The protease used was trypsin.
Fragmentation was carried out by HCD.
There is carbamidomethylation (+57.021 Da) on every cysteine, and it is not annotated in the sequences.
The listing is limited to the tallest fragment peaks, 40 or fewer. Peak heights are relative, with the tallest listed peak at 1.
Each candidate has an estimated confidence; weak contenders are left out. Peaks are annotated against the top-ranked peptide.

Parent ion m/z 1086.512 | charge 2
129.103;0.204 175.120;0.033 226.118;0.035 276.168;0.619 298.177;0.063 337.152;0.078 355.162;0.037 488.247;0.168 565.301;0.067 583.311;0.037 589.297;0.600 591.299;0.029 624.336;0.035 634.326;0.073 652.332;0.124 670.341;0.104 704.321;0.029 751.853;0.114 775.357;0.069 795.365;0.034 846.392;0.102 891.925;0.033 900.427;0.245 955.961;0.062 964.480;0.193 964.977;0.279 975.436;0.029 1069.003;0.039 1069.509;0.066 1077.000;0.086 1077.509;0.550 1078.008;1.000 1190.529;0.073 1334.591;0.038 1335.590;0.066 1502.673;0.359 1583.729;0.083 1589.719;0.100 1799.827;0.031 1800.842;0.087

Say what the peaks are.
175.120 (y1+) | 226.118 (PAG internal) | 276.168 (y2+) | 298.177 (PLS internal) | 355.162 (b3-H2O+) | 488.247 (y4+) | 565.301 (b5-H2O+) | 583.311 (b5+) | 589.297 (y5+) | 652.332 (b6-H2O+) | 670.341 (b6+) | 704.321 (y6+) | 751.853 (y15++) | 775.357 (y7+) | 795.365 (y16++) | 846.392 (y8+) | 891.925 (y18-NH3++) | 900.427 (y18++) | 955.961 (y19-NH3++) | 964.480 (y19++) | 964.977 (y19++ isotope) | 975.436 (y9+) | 1069.509 (b11+) | 1077.509 (parent-H2O++) | 1078.008 (parent-NH3++) | 1190.529 (y11+) | 1334.591 (y13+) | 1502.673 (y15+) | 1583.729 (b16+) | 1589.719 (y16+) | 1799.827 (y18+)

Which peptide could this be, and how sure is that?
Q[Deamidated]DKPLSPAGSSQEAADTPDTR
Match confidence: almost certain
Alternative assignments: none